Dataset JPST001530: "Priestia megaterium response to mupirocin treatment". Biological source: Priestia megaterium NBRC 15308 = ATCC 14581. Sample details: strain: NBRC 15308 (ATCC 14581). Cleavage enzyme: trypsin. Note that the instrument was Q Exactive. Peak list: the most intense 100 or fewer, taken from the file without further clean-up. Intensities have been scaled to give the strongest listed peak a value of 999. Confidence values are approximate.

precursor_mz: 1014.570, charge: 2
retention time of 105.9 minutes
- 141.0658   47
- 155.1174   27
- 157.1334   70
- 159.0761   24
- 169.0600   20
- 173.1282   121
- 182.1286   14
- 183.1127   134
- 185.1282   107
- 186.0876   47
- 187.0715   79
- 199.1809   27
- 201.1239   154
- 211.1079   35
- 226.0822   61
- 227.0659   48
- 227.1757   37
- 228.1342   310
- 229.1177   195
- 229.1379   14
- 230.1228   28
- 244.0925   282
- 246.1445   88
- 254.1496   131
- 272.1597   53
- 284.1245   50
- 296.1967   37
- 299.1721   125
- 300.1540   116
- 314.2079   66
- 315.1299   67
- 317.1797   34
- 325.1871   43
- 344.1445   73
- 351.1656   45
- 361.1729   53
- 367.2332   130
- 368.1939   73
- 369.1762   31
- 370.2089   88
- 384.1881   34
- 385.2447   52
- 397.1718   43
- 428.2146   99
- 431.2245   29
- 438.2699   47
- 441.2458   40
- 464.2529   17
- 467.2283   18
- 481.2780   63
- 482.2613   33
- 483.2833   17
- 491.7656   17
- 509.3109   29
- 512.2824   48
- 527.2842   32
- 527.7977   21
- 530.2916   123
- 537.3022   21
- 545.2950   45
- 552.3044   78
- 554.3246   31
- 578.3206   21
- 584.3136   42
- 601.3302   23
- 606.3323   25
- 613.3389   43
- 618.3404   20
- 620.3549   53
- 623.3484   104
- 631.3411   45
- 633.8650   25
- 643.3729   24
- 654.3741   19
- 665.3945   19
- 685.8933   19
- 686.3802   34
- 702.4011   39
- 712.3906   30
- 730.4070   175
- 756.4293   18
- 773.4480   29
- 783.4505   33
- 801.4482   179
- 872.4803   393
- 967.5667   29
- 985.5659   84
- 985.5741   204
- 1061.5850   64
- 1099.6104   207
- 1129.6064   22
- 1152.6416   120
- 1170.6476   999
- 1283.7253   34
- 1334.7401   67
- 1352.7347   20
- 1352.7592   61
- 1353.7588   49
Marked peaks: 157.1334 (AL-CO internal) | 159.0761 (AD-CO internal) | 173.1282 (TV-CO internal) | 183.1127 (TV-H2O internal) | 185.1282 (AL internal) | 186.0876 (NA internal) | 187.0715 (AD internal) | 199.1809 (IL-CO internal) | 201.1239 (TV internal) | 227.1757 (IL internal) | 228.1342 (y2-H2O) | 229.1177 (y2-NH3) | 229.1379 (y2-H2O M+1) | 230.1228 (y2-NH3 M+1) | 244.0925 (DQ internal) | 246.1445 (y2) | 254.1496 (TVA-H2O internal) | 272.1597 (TVA internal) | 296.1967 (ISI-H2O internal) | 299.1721 (ALN internal) | 300.1540 (LAD internal) | 314.2079 (ISI internal) | 315.1299 (ADQ internal) | 344.1445 (y3-NH3) | 361.1729 (y3) | 370.2089 (AALN internal) | 385.2447 (AISI internal) | 428.2146 (LADQ internal) | 431.2245 (b5) | 512.2824 (b6-H2O) | 527.2842 (y5-H2O) | 530.2916 (b6) | 545.2950 (y5) | 613.3389 (b7-H2O) | 631.3411 (b7) | 633.8650 (b14-NH3++) | 685.8933 (b15++) | 712.3906 (b8-H2O) | 730.4070 (b8) | 773.4480 (a9) | 801.4482 (b9) | 872.4803 (b10) | 967.5667 (b11-H2O) | 985.5659 (b11) | 1099.6104 (b12) | 1152.6416 (b13-H2O) | 1170.6476 (b13) | 1283.7253 (b14) | 1352.7592 (b15-H2O) | 1353.7588 (b15-H2O M+1)
Rank 1: KGGSTVTVAALNAISILADQV
Probability: 99%
PTMs: none | Cleavages seen: 14 of 20 | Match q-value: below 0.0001 | Source protein: Precorrin-8X methylmutase family protein (BG04_5072, A0A0B6AFR6) | Residues: 195-215 | Neutral mass: 2027.125 Da | Residues the ladder does not order: K1-T5, L17-A18, Q20-V21